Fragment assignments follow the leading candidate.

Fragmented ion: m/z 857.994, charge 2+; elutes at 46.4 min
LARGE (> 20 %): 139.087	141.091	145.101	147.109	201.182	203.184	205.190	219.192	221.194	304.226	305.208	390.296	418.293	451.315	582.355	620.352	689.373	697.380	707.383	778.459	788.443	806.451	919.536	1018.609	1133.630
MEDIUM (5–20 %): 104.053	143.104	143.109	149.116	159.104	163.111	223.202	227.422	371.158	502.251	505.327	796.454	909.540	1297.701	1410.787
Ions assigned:
451.315 y1+
582.355 y2+
697.380 y3+
796.454 y4+
909.540 y5+
1297.701 y9+
418.293 b1+
505.327 b2+
620.352 b3+
707.383 b4+
806.451 b5+
919.536 b6+
1018.609 b7+
1133.630 b8+
689.373 b4-H2O+
788.443 b5-H2O+
390.296 a1+
778.459 a5+
104.053 immonium M
Peptide matches: {"(itraq8)-ISDSVLVDMK(itraq8)": "99%"}
Modifications: an iTRAQ 8-plex tag on the N-terminus and an iTRAQ 8-plex tag on K10
Backbone bonds with an ion: 9 of 9
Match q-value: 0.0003
Protein: T-complex protein 1 subunit epsilon (CCT5, A0A452F3U3)
Taxon: Capra hircus
Order taken from the database: none

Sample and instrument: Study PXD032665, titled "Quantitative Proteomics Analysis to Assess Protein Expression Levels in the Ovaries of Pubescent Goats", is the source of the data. organism=Capra hircus. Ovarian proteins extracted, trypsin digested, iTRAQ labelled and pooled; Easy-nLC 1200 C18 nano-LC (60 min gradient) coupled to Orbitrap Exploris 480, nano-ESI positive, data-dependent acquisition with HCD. The sample: strain: Anhui white goat; material: ovary; itraq mix: prepubertal and pubertal ovaries. Proteins were subjected to digestion with trypsin.